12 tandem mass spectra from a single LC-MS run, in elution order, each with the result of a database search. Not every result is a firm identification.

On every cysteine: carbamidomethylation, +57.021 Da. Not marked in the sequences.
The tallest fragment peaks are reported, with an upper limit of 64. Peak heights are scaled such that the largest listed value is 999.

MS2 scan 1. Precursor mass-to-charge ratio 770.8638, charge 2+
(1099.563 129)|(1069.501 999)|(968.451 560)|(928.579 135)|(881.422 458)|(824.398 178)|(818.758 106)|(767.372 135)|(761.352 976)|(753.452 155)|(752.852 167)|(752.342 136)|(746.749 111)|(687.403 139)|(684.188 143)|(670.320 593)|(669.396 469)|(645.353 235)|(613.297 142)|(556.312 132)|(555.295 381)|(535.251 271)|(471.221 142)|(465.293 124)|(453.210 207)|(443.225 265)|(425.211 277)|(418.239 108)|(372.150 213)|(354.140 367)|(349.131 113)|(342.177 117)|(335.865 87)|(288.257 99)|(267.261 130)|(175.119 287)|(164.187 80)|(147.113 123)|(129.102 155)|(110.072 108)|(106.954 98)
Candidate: EAGGGVTSGGPDHGSVR via the M+1 peak, 99%
Peak identities:
| m/z | ion |
|---|---|
| 175.12 | y1+ +R |
| 418.24 | y4+ +GSV |
| 555.30 | y5+ +H |
| 670.32 | y6+ +D |
| 767.37 | y7+ +P |
| 824.40 | y8+ +G |
| 881.42 | y9+ +G |
| 968.45 | y10+ +S |
| 1069.50 | y11+ +T |
| 535.25 | y11++ |
| 613.30 | y13++ +GV |
| 372.15 | b5+ |
| 471.22 | b6+ +V |
| 354.14 | b5-H2O+ |
| 453.21 | b6-H2O+ |
| 443.23 | a6+ |
| 761.35 | parent-H2O++ |
| 110.07 | imm H |

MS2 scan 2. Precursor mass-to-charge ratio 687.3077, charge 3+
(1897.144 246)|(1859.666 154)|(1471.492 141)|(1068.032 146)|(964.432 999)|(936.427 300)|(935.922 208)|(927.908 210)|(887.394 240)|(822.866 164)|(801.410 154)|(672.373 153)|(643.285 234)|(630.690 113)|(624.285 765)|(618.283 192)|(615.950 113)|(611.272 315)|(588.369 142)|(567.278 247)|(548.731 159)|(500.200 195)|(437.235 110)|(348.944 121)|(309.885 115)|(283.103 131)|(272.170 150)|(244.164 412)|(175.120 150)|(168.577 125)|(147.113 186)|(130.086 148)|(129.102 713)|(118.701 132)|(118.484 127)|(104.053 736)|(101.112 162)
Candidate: MGPENEREEDAEGNEKPK via the M+1 peak, 90%
Peak identities:
| m/z | ion |
|---|---|
| 147.11 | y1+ +K |
| 244.16 | y2+ +P |
| 672.37 | y6+ |
| 801.41 | y7+ +E |
| 822.87 | y14++ |
| 887.39 | y15++ +E |
| 935.92 | y16++ +P |
| 624.29 | y16+++ |
| 964.43 | y17++ +G |
| 129.10 | y1-H2O+ |
| 130.09 | y1-NH3+ |
| 104.05 | imm M |
| 936.43 | y16++ isotope |

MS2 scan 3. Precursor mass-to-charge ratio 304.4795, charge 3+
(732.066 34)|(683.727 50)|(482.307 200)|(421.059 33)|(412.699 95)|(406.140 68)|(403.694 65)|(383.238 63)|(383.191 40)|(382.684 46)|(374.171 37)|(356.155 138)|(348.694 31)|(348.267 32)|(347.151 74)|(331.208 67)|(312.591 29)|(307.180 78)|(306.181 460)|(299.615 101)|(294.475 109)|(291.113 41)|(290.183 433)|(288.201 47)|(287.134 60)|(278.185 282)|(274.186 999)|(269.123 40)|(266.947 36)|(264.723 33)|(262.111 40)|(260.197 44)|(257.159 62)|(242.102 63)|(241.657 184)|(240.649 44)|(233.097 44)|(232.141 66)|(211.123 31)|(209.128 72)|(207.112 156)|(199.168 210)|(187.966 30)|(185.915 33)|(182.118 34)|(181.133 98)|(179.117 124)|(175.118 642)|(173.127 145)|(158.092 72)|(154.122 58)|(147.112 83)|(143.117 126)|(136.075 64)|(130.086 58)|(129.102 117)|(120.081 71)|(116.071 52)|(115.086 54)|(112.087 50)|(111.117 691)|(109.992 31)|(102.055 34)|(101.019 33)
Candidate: SLIDNGVR + a calcium ion in place of two protons (+37.947 Da) (site open), 90%
Peak identities:
| m/z | ion |
|---|---|
| 175.12 | y1+ +R |
| 274.19 | y2+ +V |
| 331.21 | y3+ +G |
| 299.62 | y5++ +D(ca)N |
| 356.16 | y6++ +I |
| 412.70 | y7++ +L |
| 158.09 | y1-NH3+ |
| 257.16 | y2-NH3+ |
| 347.15 | y6-H2O++ |
| 403.69 | y7-H2O++ |
| 173.13 | a2+ |
| 112.09 | imm R-NH3 |

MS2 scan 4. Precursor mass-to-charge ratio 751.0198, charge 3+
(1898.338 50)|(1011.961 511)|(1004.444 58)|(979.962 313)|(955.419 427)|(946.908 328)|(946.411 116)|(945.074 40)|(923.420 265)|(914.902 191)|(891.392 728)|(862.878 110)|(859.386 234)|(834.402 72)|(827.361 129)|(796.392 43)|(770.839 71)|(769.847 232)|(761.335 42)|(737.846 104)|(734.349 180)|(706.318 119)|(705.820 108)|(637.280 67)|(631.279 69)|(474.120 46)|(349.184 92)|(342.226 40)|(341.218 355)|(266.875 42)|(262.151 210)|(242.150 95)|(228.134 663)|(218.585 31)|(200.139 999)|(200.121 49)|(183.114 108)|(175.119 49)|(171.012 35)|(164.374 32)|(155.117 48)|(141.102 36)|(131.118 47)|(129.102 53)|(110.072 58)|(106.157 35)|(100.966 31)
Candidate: NIIQGADQGSM(ox)ERPSTAESSR via the M+1 peak, 99%
Peak identities:
| m/z | ion |
|---|---|
| 175.12 | y1+ +R |
| 262.15 | y2+ +S |
| 349.18 | y3+ +S |
| 834.40 | y8+ |
| 705.82 | y13++ |
| 769.85 | y14++ +Q |
| 827.36 | y15++ +D |
| 862.88 | y16++ +A |
| 891.39 | y17++ +G |
| 955.42 | y18++ +Q |
| 637.28 | y18+++ |
| 1011.96 | y19++ +I |
| 228.13 | b2+ +NI |
| 341.22 | b3+ +I |
| 737.85 | y14-CH4SO++ |
| 761.34 | y14-NH3++ |
| 859.39 | y17-CH4SO++ |
| 923.42 | y18-CH4SO++ |
| 946.41 | y18-H2O++ |
| 946.91 | y18-NH3++ |
| 979.96 | y19-CH4SO++ |
| 200.14 | a2+ |
| 242.15 | int IQ |
| 706.32 | y13++ isotope |

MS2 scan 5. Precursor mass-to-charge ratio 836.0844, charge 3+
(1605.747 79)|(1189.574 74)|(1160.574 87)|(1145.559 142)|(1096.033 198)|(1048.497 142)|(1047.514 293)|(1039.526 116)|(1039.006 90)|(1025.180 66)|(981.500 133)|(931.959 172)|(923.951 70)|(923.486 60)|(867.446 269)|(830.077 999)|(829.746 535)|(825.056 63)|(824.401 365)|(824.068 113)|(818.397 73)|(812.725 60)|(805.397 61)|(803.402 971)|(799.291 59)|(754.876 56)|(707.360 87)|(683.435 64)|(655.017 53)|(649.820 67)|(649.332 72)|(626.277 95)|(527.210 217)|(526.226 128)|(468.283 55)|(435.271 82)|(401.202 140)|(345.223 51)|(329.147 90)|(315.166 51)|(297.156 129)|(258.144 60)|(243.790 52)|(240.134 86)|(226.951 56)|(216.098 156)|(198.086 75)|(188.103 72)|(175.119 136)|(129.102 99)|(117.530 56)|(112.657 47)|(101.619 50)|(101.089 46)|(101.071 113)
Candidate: QSVNDVEKPPNHLNQTTEEVAR via the M+1 peak, 99%
Peak identities:
| m/z | ion |
|---|---|
| 175.12 | y1+ +R |
| 345.22 | y3+ +VA |
| 805.40 | y7+ |
| 1047.51 | y9+ +NQ |
| 1160.57 | y10+ +L |
| 649.33 | y11++ +H |
| 754.88 | y13++ +PN |
| 803.40 | y14++ +P |
| 867.45 | y15++ +K |
| 931.96 | y16++ +E |
| 981.50 | y17++ +V |
| 1039.01 | y18++ +D |
| 1096.03 | y19++ +N |
| 1145.56 | y20++ +V |
| 216.10 | b2+ +QS |
| 315.17 | b3+ +V |
| 198.09 | b2-H2O+ |
| 297.16 | b3-H2O+ |
| 526.23 | b5-H2O+ |
| 527.21 | b5-NH3+ |
| 626.28 | b6-NH3+ |
| 101.07 | a1+ |
| 188.10 | a2+ |
| 829.75 | parent-H2O+++ |
| 830.08 | parent-NH3+++ |
| 240.13 | int EK-H2O |
| 258.14 | int EK |
| 329.15 | int VND |

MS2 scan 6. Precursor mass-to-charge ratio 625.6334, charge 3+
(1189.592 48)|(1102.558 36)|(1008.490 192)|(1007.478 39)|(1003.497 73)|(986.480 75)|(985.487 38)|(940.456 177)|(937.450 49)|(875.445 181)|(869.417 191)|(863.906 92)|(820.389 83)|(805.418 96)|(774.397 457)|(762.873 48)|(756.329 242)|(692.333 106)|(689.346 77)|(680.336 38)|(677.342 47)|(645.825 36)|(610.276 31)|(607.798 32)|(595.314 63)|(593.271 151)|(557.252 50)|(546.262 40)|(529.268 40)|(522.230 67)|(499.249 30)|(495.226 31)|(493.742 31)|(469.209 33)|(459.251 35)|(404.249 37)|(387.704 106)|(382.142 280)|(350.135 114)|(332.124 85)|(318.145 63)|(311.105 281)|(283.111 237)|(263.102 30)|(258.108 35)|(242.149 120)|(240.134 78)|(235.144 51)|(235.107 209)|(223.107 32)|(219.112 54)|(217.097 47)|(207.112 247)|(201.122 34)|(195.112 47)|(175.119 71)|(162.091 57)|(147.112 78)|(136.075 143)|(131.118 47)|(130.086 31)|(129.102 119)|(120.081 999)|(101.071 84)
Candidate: FSDFSTSVQTPSGEKEK via the M+1 peak, 99%
Peak identities:
| m/z | ion |
|---|---|
| 147.11 | y1+ +K |
| 404.25 | y3+ +KE |
| 677.34 | y6+ +SGE |
| 774.40 | y7+ +P |
| 387.70 | y7++ |
| 875.45 | y8+ +T |
| 1003.50 | y9+ +Q |
| 1102.56 | y10+ +V |
| 1189.59 | y11+ +S |
| 595.31 | y11++ |
| 645.83 | y12++ +T |
| 689.35 | y13++ +S |
| 762.87 | y14++ +F |
| 820.39 | y15++ +D |
| 863.91 | y16++ +S |
| 235.11 | b2+ +FS |
| 350.14 | b3+ +D |
| 129.10 | y1-H2O+ |
| 130.09 | y1-NH3+ |
| 985.49 | y9-H2O+ |
| 986.48 | y9-NH3+ |
| 493.74 | y9-NH3++ |
| 680.34 | y13-H2O++ |
| 217.10 | b2-H2O+ |
| 332.12 | b3-H2O+ |
| 207.11 | a2+ |
| 263.10 | int DF |
| 499.25 | int PSGEK |
| 101.07 | imm Q |
| 120.08 | imm F |

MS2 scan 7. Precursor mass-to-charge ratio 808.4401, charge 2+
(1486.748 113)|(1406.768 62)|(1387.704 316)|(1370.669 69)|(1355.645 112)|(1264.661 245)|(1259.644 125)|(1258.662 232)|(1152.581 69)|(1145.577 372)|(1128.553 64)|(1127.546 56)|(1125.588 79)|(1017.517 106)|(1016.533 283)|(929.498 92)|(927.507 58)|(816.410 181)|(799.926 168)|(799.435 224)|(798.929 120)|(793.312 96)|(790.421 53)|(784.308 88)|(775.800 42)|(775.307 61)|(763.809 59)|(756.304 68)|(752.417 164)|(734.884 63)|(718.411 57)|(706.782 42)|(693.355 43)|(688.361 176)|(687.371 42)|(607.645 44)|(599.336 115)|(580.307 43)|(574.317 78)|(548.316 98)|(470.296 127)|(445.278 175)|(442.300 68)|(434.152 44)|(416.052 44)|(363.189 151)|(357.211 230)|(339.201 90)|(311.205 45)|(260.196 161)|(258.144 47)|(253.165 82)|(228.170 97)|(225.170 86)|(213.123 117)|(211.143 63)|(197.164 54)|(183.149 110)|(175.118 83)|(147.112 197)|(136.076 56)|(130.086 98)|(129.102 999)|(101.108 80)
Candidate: KVEIESLQNEGQLK via the M+1 peak, 99%
Peak identities:
| m/z | ion |
|---|---|
| 147.11 | y1+ +K |
| 260.20 | y2+ +L |
| 445.28 | y4+ +GQ |
| 574.32 | y5+ +E |
| 688.36 | y6+ +N |
| 816.41 | y7+ +Q |
| 929.50 | y8+ +L |
| 1016.53 | y9+ +S |
| 1145.58 | y10+ +E |
| 1258.66 | y11+ +I |
| 1387.70 | y12+ +E |
| 228.17 | b2+ +KV |
| 357.21 | b3+ +E |
| 470.30 | b4+ +I |
| 599.34 | b5+ +E |
| 927.51 | b8+ +SLQ |
| 734.88 | b13++ |
| 129.10 | y1-H2O+ |
| 130.09 | y1-NH3+ |
| 1128.55 | y10-NH3+ |
| 1370.67 | y12-NH3+ |
| 211.14 | b2-NH3+ |
| 339.20 | b3-H2O+ |
| 1152.58 | b10-H2O+ |
| 101.11 | a1+ |
| 442.30 | a4+ |
| 798.93 | parent-H2O++ |
| 799.44 | parent-H2O++ isotope |

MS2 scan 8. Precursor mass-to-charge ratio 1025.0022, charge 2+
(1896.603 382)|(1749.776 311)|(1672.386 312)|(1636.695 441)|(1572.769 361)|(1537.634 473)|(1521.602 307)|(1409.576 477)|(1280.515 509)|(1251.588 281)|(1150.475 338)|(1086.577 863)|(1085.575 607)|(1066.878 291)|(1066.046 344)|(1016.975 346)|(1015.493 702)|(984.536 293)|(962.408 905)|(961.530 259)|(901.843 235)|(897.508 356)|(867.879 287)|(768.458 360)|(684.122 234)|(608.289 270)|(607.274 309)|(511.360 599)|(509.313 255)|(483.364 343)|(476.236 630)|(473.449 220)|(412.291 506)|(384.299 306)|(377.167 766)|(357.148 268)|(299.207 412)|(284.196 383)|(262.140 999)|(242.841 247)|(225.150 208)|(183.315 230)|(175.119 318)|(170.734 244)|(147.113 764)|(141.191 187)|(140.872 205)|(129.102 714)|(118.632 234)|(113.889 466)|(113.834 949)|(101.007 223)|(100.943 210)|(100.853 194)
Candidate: KGLLVQEESTPEEMVDDK via the M+2 peak, 99%
Peak identities:
| m/z | ion |
|---|---|
| 147.11 | y1+ +K |
| 262.14 | y2+ +D |
| 377.17 | y3+ +D |
| 476.24 | y4+ +V |
| 607.27 | y5+ +M |
| 962.41 | y8+ +PEE |
| 299.21 | b3+ +KGL |
| 412.29 | b4+ +L |
| 511.36 | b5+ +V |
| 768.46 | b7+ +QE |
| 897.51 | b8+ +E |
| 984.54 | b9+ +S |
| 1085.58 | b10+ +T |
| 129.10 | y1-H2O+ |
| 384.30 | a4+ |
| 483.36 | a5+ |
| 1015.49 | parent-NH3++ |
| 284.20 | int GLL |
| 1086.58 | b10+ isotope |

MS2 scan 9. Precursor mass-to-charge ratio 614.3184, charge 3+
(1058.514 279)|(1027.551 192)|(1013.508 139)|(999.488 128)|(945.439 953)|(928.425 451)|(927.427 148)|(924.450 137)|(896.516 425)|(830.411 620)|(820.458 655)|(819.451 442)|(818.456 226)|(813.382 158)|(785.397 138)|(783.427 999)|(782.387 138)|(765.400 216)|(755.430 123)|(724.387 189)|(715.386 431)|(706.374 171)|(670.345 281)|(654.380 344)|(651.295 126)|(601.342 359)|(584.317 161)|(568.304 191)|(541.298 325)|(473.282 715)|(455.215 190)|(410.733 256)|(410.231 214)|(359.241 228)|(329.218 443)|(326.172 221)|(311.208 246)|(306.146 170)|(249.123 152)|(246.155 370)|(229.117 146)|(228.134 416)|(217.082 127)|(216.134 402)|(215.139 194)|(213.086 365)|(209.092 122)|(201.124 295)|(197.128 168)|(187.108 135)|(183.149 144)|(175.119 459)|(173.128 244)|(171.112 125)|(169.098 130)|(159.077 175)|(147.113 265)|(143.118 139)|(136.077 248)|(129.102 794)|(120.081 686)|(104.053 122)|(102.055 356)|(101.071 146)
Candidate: SKLPDIEIDN(deam)NQNLAR, 95%; alternatively SKLPDIEIDNN(deam)QNLAR, 5%
Too few site-determining ions to place the modification firmly.
Peak identities (top candidate):
| m/z | ion |
|---|---|
| 175.12 | y1+ +R |
| 246.16 | y2+ +A |
| 359.24 | y3+ +L |
| 473.28 | y4+ +N |
| 601.34 | y5+ +Q |
| 715.39 | y6+ +N |
| 830.41 | y7+ +N(deam) |
| 945.44 | y8+ +D |
| 1058.51 | y9+ +I |
| 216.13 | b2+ +SK |
| 329.22 | b3+ +L |
| 541.30 | b5+ +PD |
| 654.38 | b6+ +I |
| 783.43 | b7+ +E |
| 896.52 | b8+ +I |
| 584.32 | y5-NH3+ |
| 813.38 | y7-NH3+ |
| 927.43 | y8-H2O+ |
| 311.21 | b3-H2O+ |
| 755.43 | a7+ |
| 201.12 | int DI-CO |
| 213.09 | int PD |
| 228.13 | int NL |
| 229.12 | int DI |
| 326.17 | int LPD |
| 455.22 | int PDIE |
| 101.07 | imm Q |
| 102.06 | imm E |

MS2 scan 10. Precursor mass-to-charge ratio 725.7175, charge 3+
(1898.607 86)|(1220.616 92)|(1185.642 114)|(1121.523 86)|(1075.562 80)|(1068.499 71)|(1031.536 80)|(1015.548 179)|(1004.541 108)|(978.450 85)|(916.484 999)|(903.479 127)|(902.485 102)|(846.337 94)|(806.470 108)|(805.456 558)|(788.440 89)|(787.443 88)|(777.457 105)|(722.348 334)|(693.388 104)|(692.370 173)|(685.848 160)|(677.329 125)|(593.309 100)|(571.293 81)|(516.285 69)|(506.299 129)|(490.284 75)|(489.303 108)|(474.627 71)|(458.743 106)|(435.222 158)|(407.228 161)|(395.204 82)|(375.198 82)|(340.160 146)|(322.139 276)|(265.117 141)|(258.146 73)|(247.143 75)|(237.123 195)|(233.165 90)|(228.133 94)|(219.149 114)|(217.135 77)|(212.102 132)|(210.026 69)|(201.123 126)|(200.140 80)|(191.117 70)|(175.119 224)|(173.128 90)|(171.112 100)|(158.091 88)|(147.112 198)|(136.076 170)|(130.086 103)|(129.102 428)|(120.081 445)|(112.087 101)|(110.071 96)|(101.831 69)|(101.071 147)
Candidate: VASHPSLLPNQQDN(deam)ALTLQK, 65%; alternatively VASHPSLLPNQQDNALTLQ(deam)K, 25%
Too few site-determining ions to place the modification firmly.
Peak identities (top candidate):
| m/z | ion |
|---|---|
| 147.11 | y1+ +K |
| 489.30 | y4+ +TLQ |
| 903.48 | y8+ |
| 1031.54 | y9+ +Q |
| 685.85 | y12++ +PNQ |
| 171.11 | b2+ +VA |
| 258.15 | b3+ +S |
| 395.20 | b4+ +H |
| 692.37 | b7+ +PSL |
| 805.46 | b8+ +L |
| 129.10 | y1-H2O+ |
| 130.09 | y1-NH3+ |
| 571.29 | y10-H2O++ |
| 677.33 | y12-NH3++ |
| 787.44 | b8-H2O+ |
| 777.46 | a8+ |
| 340.16 | int PNQ |
| 101.07 | imm Q |
| 110.07 | imm H |
| 788.44 | b8-H2O+ isotope |

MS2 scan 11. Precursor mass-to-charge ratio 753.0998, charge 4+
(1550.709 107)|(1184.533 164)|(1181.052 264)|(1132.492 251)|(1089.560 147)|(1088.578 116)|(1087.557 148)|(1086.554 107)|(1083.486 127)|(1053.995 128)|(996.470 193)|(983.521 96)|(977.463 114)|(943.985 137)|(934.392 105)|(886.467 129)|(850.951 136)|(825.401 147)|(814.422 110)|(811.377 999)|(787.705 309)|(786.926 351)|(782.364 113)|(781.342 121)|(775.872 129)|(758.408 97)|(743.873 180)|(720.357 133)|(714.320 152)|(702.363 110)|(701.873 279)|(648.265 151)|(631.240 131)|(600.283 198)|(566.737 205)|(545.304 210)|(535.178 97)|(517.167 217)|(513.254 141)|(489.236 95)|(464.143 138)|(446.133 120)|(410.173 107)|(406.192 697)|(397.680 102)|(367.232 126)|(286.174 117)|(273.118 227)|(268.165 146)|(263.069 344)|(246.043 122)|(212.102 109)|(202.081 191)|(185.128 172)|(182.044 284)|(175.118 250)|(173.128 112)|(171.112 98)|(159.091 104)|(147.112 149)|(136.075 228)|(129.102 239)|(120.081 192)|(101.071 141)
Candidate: DM(ox)NSALPSAN(deam)GGEHLLSITSGQPNSGGSHR via the M+1 peak, 90%
Peak identities:
| m/z | ion |
|---|---|
| 175.12 | y1+ +R |
| 513.25 | y5+ |
| 600.28 | y6+ +S |
| 714.32 | y7+ +N |
| 811.38 | y8+ +P |
| 406.19 | y8++ |
| 1083.49 | y11+ +SGQ |
| 1184.53 | y12+ +T |
| 1181.05 | y24++ |
| 787.71 | y24+++ |
| 825.40 | y25+++ +L |
| 263.07 | b2+ +DM(ox) |
| 464.14 | b4+ +NS |
| 535.18 | b5+ +A |
| 648.27 | b6+ +L |
| 397.68 | y8-NH3++ |
| 446.13 | b4-H2O+ |
| 517.17 | b5-H2O+ |
| 631.24 | b6-NH3+ |
| 185.13 | int AL |
| 202.08 | int NS |
| 212.10 | int PN |
| 273.12 | int NSA |
| 101.07 | imm Q |

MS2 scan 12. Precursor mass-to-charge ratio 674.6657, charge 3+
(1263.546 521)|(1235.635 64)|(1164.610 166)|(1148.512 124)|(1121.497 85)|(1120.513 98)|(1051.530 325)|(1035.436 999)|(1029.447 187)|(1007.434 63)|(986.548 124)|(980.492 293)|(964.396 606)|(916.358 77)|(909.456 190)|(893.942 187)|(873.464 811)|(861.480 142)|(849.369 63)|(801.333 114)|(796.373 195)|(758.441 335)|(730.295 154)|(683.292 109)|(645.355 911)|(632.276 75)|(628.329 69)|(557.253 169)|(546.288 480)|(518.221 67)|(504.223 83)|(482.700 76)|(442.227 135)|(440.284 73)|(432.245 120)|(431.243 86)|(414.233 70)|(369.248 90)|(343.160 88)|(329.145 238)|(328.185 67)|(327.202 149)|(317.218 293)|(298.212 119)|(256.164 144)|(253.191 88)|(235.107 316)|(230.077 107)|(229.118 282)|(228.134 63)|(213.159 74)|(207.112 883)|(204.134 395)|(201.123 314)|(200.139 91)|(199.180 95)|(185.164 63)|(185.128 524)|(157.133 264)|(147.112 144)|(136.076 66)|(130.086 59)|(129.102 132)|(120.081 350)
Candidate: SFLDRDDDALDIVNDIGK via the M+1 peak, 99%
Peak identities:
| m/z | ion |
|---|---|
| 147.11 | y1+ +K |
| 204.13 | y2+ +G |
| 317.22 | y3+ +I |
| 432.25 | y4+ +D |
| 546.29 | y5+ +N |
| 645.36 | y6+ +V |
| 758.44 | y7+ +I |
| 873.46 | y8+ +D |
| 986.55 | y9+ +L |
| 893.94 | y16++ |
| 235.11 | b2+ +SF |
| 849.37 | b7+ |
| 964.40 | b8+ +D |
| 482.70 | b8++ |
| 1035.44 | b9+ +A |
| 518.22 | b9++ |
| 1148.51 | b10+ +L |
| 1263.55 | b11+ +D |
| 632.28 | b11++ |
| 129.10 | y1-H2O+ |
| 130.09 | y1-NH3+ |
| 414.23 | y4-H2O+ |
| 628.33 | y6-NH3+ |
| 207.11 | a2+ |
| 1007.43 | a9+ |
| 157.13 | int AL-CO |
| 185.13 | int AL |
| 185.16 | int IV-CO |
| 201.12 | int LD-CO |
| 213.16 | int IV |
| 229.12 | int LD |
| 230.08 | int ND |
| 327.20 | int IVN |
| 328.19 | int DIV |
| 329.15 | int VND |
| 343.16 | int NDI |
| 442.23 | int DIVN |
| 120.08 | imm F |

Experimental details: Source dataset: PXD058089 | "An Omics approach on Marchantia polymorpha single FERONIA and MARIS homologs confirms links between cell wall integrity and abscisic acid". The sample comes from Marchantia polymorpha. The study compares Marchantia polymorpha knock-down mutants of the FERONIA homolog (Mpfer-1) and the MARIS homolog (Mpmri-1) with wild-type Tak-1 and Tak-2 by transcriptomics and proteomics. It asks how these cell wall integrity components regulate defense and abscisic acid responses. Experimental condition: run type: fraction series; material: thallus with rhizoids; pooled conditions: Tak-1, Tak-2, Mpfer-1, Mpmri-1; extract: strong cation exchange fractionation; fraction: SCX fraction 7. Cleavage enzyme: trypsin. Instrument and fragmentation method: Q Exactive Plus, HCD.